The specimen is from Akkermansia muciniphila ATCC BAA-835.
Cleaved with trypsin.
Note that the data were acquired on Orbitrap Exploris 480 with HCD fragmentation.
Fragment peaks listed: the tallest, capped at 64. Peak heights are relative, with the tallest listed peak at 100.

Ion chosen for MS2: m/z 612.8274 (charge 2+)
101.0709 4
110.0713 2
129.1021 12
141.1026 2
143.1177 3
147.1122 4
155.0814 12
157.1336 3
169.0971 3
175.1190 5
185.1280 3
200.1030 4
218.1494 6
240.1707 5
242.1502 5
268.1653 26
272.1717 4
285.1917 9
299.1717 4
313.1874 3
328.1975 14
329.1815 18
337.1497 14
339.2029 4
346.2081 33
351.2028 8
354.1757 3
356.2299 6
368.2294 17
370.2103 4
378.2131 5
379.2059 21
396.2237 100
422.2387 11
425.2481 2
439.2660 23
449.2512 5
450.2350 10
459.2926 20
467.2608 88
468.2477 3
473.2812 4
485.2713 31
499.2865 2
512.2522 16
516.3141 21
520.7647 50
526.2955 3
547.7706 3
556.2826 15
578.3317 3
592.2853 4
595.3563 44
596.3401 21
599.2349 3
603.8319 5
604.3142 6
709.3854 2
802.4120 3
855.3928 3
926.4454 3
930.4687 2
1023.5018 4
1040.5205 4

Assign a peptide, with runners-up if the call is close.
IAPADNTNRPR - very strong, 99%

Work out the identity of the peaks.
* 157.1336 = a2
* 175.1190 = y1
* 185.1280 = b2
* 272.1717 = y2
* 379.2059 = y6++
* 450.2350 = b5-H2O
* 468.2477 = b5
* 512.2522 = y9-NH3++
* 520.7647 = y9++
* 547.7706 = y10-NH3++
* 556.2826 = y10++
* 604.3142 = precursor-NH3++
* 926.4454 = y8-NH3
* 1023.5018 = y9-NH3
* 1040.5205 = y9

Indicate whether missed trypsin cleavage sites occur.
No missed sites.

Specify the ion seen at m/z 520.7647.
You are looking at y9++ at m/z 520.7647, which corresponds to the last 9 residues (PADNTNRPR), charge 2+.

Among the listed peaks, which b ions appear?
b2 and b5.